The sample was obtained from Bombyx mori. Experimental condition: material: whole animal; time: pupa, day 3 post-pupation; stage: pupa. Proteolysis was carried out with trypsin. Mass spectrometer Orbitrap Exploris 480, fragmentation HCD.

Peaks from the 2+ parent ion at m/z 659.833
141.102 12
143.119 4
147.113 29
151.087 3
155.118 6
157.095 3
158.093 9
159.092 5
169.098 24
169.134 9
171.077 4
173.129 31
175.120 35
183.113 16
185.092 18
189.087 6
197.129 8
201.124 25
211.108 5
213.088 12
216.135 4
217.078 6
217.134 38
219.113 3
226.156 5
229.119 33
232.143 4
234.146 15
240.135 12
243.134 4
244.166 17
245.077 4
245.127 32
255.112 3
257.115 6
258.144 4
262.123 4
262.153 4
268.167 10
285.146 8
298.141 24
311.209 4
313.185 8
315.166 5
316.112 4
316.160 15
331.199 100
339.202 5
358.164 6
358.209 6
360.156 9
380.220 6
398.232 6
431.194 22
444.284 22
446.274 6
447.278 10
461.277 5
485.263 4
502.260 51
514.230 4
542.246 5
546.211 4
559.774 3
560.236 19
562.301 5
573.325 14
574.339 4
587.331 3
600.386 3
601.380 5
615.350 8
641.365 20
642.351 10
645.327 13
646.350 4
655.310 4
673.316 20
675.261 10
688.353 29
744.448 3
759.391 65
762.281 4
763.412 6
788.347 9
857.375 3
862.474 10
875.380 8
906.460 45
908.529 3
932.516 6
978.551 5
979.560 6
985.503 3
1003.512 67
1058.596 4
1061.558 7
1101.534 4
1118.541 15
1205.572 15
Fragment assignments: {"y1": 147.113, "y2": 234.146, "y3": 331.199, "y4": 444.284, "y5": 573.325, "y6": 688.353, "y7": 759.391, "y8": 906.460, "y9": 1003.512, "y9²⁺": 502.260, "y10": 1118.541, "y10²⁺": 559.774, "y11": 1205.572, "b2": 201.124, "b8": 875.380, "y2-H2O": 216.135, "y3-H2O": 313.185, "y9-H2O": 985.503, "b2-H2O": 183.113, "b3-H2O": 298.141, "b8-H2O": 857.375, "a2": 173.129, "internal PS": 185.092, "internal DP": 213.088, "internal PF-CO": 217.134, "internal FA": 219.113, "internal EL": 243.134, "internal DE": 245.077, "internal PF": 245.127, "internal ADE": 316.112, "internal DEL": 358.164, "internal DPF": 360.156, "internal DPFA": 431.194, "internal PFADE": 560.236}
Candidate: LSDPFADELPSK
ID confidence: 0.99
Could also be: none close
Calculated monoisotopic mass: 1317.6452 Da | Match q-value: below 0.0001 | Observed mass: 1317.651 Da